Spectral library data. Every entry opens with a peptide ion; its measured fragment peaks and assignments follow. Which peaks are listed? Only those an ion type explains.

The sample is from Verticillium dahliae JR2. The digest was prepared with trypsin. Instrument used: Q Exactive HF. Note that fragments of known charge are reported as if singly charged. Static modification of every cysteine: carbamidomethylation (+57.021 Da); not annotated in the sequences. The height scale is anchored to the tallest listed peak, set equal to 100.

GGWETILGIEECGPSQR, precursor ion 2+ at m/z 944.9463
159.092 18 immonium W
175.119 5 y1
187.144 2 int TI-CO
215.139 2 int TI
244.108 4 int GW
301.130 11 b3
303.178 2 y2
316.129 7 int WE
326.172 2 int ETI-H2O
344.181 1 int ETI
373.149 2 int GWE
399.166 2 int WET-H2O
402.178 3 a4
412.163 1 b4-H2O
417.176 2 int WET
430.172 7 b4
470.236 3 y4-NH3
487.263 7 y4
503.225 2 a5
513.209 14 b5-H2O
527.256 2 y5-NH3
531.220 10 b5
544.285 11 y5
616.309 5 a6
626.293 23 b6-H2O
644.304 7 b6
687.293 1 y6-NH3
704.313 13 y6
729.392 2 a7
739.378 8 b7-H2O
757.385 4 b7
796.398 5 b8-H2O
833.357 15 y7
909.479 2 b9-H2O
962.400 37 y8
1075.482 17 y9
1114.487 4 y10-H2O
1132.505 100 y10
1227.573 2 y11-H2O
1245.589 75 y11
1358.675 17 y12
1459.719 14 y13
1588.750 1 y14
Match confidence: confident